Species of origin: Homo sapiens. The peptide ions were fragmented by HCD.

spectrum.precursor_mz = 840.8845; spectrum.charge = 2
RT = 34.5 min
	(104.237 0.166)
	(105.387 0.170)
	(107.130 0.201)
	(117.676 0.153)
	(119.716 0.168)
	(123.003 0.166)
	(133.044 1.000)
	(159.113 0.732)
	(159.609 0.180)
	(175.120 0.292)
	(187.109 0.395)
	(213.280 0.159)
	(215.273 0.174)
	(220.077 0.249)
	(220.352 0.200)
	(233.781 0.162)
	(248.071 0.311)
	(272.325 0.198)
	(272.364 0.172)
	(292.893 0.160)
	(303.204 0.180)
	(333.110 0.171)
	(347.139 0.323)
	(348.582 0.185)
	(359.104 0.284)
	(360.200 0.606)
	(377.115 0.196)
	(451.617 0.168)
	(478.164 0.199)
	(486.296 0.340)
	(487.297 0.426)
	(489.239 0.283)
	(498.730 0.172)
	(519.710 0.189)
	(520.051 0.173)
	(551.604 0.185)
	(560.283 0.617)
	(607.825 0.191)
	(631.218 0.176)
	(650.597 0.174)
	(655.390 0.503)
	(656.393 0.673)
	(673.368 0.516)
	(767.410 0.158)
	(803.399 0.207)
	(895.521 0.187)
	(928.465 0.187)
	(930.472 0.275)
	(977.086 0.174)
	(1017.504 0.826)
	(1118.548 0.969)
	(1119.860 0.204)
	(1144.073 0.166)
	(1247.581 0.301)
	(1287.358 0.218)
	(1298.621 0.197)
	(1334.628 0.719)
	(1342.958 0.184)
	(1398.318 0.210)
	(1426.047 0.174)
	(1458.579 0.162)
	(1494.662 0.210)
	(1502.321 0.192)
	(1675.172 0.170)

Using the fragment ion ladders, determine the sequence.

The precursor ion (m/z 840.8845, charge 2+) has a neutral mass of 1679.754 Da.

For the y series, read from the C-terminus and start from water plus a proton (19.018):
y1 175.120: +156.102 = R
y3 360.200: +185.080 = possibly A + N, or G + Q
y4 489.239: +129.039 = E
y5 560.283: +71.044 = A
y6 673.368: +113.085 = L/I
y8 930.472: +257.104 = possibly A + W, or E + Q
y9 1017.504: +87.032 = S
y10 1118.548: +101.044 = T
y11 1247.581: +129.033 = E
y12 1334.628: +87.047 = S
y13 1494.662: +160.034 = C(+57.02)
Final y -> MH+: 186.10 = possibly S + V

We read the b series from the N-terminus, starting from a proton (1.007):
b2 187.109: +186.102 = possibly S + V
b3 347.139: +160.030 = C(+57.02)

Together the steps give [gap 186.102]C[Carbamidomethyl]SETS[gap 257.104]LAE[gap 185.080]R, with each open stretch written as its mass. L is written for L/I.

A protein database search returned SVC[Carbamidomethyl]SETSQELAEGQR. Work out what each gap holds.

186.102 Da is SV, whose residues add up to 186.100.
257.104 Da is QE, whose residues add up to 257.101.
185.080 Da is GQ, whose residues add up to 185.080.
Its calculated mass is 1679.742 Da, and the precursor gives 1679.754.

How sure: confident
Ions assigned: 133.044 (imm(C(cam))) | 159.113 (a2) | 175.120 (y1) | 187.109 (b2) | 347.139 (b3) | 359.104 (internal C[Carbamidomethyl]SE-H2O) | 360.200 (y3) | 377.115 (internal C[Carbamidomethyl]SE) | 478.164 (internal C[Carbamidomethyl]SET) | 489.239 (y4) | 560.283 (y5) | 673.368 (y6) | 930.472 (y8) | 1017.504 (y9) | 1118.548 (y10) | 1247.581 (y11) | 1334.628 (y12) | 1494.662 (y13)